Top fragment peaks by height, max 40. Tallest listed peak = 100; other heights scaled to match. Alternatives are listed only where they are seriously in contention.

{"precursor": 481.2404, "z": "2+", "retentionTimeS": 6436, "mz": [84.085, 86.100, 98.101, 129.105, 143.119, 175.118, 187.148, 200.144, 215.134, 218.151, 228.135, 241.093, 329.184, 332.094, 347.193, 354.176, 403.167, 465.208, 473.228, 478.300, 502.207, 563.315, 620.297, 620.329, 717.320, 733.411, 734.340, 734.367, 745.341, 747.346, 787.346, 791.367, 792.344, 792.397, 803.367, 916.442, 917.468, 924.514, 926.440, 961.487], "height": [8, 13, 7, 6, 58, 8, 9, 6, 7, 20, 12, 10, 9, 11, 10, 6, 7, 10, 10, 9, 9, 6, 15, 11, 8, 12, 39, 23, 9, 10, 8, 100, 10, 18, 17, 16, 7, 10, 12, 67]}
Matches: {"[Carbamidomethyl]-LGNC[Carbamidomethyl]LEAK": "probable, 85%"}
Modified residues: carbamidomethylation on the N-terminus and carbamidomethylation on C4
Formula: C39H68N12O14S
Calculated mass: 960.4699 Da
Error: -3.8 ppm
Explained intensity: 44%
Backbone bonds with an ion: 6 of 7
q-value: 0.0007
Order not shown by the fragments: A7-K8
What each peak is: 218.151: y2, 347.193: y3, 620.297: y5, 734.340: y6, 791.367: y7, 228.135: b2, 502.207: b4, 329.184: y3-H2O, 717.320: y6-NH3, 143.119: a1

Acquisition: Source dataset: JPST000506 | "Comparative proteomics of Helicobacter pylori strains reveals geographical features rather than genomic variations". Sample conditions: organism: Helicobacter pylori. Protease used: trypsin.